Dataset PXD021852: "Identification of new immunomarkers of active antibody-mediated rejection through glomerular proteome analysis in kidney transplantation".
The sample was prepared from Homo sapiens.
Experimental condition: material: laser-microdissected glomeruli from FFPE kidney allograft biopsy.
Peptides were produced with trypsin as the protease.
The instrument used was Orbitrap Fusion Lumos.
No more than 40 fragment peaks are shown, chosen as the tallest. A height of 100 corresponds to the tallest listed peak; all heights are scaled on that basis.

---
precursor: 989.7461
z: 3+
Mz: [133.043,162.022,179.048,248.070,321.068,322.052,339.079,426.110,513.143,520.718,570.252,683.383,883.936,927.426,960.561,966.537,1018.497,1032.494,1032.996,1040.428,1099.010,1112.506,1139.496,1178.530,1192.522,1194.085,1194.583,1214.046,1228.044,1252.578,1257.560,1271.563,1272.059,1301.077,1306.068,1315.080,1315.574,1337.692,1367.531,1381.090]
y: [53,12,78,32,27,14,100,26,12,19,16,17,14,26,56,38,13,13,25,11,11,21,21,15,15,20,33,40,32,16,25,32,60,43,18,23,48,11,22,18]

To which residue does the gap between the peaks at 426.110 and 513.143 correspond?
The gap amounts to 87.033; the matching residue is serine (S) at residue mass 87.032.

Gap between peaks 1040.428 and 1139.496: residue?
Subtraction gives 99.068, which matches the residue mass of valine (V) (99.068).

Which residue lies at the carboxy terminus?
Cysteine, C.

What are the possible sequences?
TTC(cam)YRPTC(cam)VISTC(cam)PRPLC(cam)C(cam)ASSC(cam)C(cam) (0.99)

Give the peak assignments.
133.043 → imm(C(cam))
179.048 → y1
248.070 → SC(cam) internal
321.068 → y2-H2O
339.079 → y2
426.110 → y3
513.143 → y4
520.718 → b8^2
570.252 → b9^2
927.426 → b15^2
1032.494 → b17^2
1032.996 → b17^2+i
1040.428 → b8
1112.506 → b18^2
1139.496 → b9
1192.522 → b19^2
1228.044 → b20^2
1252.578 → b10
1271.563 → b21^2
1272.059 → b21^2+i
1306.068 → b22-H2O^2
1315.080 → b22^2
1315.574 → b22^2+i
1367.531 → y11

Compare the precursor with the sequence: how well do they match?
The mass error is +2.4 ppm, as the calculated m/z is 989.7437.

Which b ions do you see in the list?
b8, b9, b10, b15, b17, b18, b19, b20, b21 and b22.

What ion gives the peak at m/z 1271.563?
You are looking at b21^2 at m/z 1271.563, which corresponds to the first 21 residues (TTCYRPTCVISTCPRPLCCAS), charge 2+.